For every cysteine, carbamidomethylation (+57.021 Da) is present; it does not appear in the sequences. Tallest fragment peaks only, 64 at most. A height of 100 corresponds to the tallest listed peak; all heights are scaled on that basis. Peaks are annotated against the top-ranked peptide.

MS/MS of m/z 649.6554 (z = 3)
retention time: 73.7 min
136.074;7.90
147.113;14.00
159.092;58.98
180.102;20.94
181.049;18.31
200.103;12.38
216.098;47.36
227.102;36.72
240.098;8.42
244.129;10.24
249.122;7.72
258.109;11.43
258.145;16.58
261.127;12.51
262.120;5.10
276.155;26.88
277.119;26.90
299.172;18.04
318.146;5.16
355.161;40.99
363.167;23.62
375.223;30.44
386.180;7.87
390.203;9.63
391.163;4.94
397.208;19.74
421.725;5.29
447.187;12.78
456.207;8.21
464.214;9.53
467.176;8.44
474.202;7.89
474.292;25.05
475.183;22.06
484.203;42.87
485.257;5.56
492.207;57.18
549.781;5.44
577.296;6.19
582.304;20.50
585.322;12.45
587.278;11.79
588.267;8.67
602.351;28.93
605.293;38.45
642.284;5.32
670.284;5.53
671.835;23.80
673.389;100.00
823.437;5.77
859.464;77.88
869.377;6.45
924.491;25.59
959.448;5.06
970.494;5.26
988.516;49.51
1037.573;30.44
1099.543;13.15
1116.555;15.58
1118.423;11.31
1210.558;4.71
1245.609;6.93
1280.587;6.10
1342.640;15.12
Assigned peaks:
147.11	y1+ +K
276.16	y2+ +E
375.22	y3+ +V
474.29	y4+ +V
602.35	y5+ +Q
673.39	y6+ +A
859.46	y7+ +W
988.52	y8+ +Q[+0.9840]
1245.61	y10+ +EQ
671.84	y11++ +P
216.10	b2+ +TN
363.17	b3+ +F
492.21	b4+ +E
605.29	b5+ +I
959.45	b8+ +PEQ
258.15	y2-H2O+
585.32	y5-NH3+
421.73	y7-NH3++
970.49	y8-H2O+
1099.54	y9-NH3+
549.78	y9-H2O++
474.20	b4-H2O+
475.18	b4-NH3+
587.28	b5-H2O+
588.27	b5-NH3+
464.21	a4+
577.30	a5+
200.10	internal AQ
227.10	internal PE
240.10	internal EQ-H2O
249.12	internal FE-CO
258.11	internal EQ
262.12	internal NF
277.12	internal FE
299.17	internal AQV
355.16	internal PEQ
386.18	internal WAQ
390.20	internal FEI
391.16	internal NFE
484.20	internal PEQQ[+0.9840]
670.28	internal PEQQ[+0.9840]W
159.09	immonium W
Putative peptide: TNFEIPEQQ[+0.9840]WAQVVEK, almost certain
Modified residues: deamidation on Q9
Formula: C88H131N21O29
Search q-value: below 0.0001
Species: Sordaria macrospora
Stretches of unproven order: T1-N2, E7-Q8

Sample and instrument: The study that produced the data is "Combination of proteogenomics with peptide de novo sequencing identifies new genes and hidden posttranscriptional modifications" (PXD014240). Organism of origin: Sordaria macrospora. Conditions of this sample: strain: R19027 (wild type); genotype: wild type; genome: PRJNA391581; material: mycelium; time: 7 days; medium: BMM liquid medium; method: trypsin digestion, pH 8. The proteins underwent trypsin digestion.